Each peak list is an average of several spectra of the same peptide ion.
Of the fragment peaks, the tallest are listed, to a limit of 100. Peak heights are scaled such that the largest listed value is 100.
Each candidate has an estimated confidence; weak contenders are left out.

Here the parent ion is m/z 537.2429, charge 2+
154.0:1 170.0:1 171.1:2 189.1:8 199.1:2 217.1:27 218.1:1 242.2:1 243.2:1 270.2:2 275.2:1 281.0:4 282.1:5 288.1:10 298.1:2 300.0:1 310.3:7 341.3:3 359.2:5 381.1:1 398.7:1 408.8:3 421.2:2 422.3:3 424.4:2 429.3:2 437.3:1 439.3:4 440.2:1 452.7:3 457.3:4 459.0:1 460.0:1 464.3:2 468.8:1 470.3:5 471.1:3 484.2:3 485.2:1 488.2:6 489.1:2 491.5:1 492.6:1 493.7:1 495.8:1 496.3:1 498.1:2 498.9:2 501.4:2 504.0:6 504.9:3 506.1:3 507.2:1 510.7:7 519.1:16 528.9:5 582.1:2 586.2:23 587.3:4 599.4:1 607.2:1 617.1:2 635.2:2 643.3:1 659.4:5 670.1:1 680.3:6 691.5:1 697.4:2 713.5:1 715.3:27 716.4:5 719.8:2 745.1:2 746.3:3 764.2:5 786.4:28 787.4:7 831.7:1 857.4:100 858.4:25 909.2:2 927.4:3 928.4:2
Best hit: SEAAEFEYK (99%)
Modified residues: none | Molecular formula: C48H68N10O18 | Calculated monoisotopic mass: 1072.4713 Da | Share of listed intensity explained: 68% | Cleavages seen: 7 of 8 | Stretches of unproven order: S1-E2
Marked peaks: 189.1 = a2; 199.1 = b2-18; 217.1 = b2; 288.1 = b3; 310.3 = y2; 359.2 = b4; 421.2 = y3-18; 439.3 = y3; 440.2 = y3 isotope; 488.2 = b5; 489.1 = b5 isotope; 586.2 = y4; 587.3 = y4 isotope; 635.2 = b6; 697.4 = y5-18; 715.3 = y5; 716.4 = y5 isotope; 746.3 = b7-18; 764.2 = b7; 786.4 = y6; 787.4 = y6 isotope; 857.4 = y7; 858.4 = y7 isotope; 927.4 = b8

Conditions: Origin (species): Schizosaccharomyces pombe. MS2 fragmentation method: CID. Expect fragment mass errors of up to 0.5 m/z.